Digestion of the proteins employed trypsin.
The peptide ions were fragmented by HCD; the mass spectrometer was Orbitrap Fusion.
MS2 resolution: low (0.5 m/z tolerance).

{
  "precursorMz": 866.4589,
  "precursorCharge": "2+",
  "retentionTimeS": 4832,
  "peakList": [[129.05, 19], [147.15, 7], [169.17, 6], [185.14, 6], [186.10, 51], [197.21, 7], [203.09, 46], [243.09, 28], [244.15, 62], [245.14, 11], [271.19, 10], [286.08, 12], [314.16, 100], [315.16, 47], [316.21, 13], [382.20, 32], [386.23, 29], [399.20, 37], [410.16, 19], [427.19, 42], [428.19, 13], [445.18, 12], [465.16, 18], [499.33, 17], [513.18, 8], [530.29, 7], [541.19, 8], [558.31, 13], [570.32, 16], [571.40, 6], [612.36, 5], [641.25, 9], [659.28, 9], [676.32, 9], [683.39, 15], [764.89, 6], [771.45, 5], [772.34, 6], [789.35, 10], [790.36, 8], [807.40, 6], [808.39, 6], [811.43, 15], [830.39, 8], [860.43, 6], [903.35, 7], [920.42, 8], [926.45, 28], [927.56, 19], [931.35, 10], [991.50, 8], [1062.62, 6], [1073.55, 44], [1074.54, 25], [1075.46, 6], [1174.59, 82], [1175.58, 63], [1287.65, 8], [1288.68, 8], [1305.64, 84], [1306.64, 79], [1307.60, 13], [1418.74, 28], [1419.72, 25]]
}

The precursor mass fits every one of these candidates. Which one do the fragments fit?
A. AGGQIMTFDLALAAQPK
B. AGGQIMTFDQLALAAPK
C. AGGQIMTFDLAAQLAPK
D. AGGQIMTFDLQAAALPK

Best fit: B
b and y ions with a match: 14 for A, 19 for B, 16 for C and 17 for D.

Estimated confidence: confident, 99%
What each peak is: 129.05 b(2); 147.15 y(1); 186.10 b(3); 244.15 y(2); 286.08 a(4); 314.16 b(4); 386.23 y(4); 399.20 a(5); 410.16 b(5)-NH3; 427.19 b(5); 428.19 b(5)+i; 499.33 y(5); 530.29 a(6); 541.19 b(6)-NH3; 558.31 b(6); 570.32 y(6); 571.40 y(6)+i; 641.25 b(7)-H2O; 659.28 b(7); 683.39 y(7); 764.89 y(14)-H2O(2+); 789.35 b(8)-NH3; 811.43 y(8); 903.35 b(9)-H2O; 926.45 y(9); 927.56 y(9)+i; 1073.55 y(10); 1074.54 y(10)+i; 1174.59 y(11); 1175.58 y(11)+i; 1287.65 y(12)-H2O; 1305.64 y(12); 1306.64 y(12)+i; 1418.74 y(13); 1419.72 y(13)+i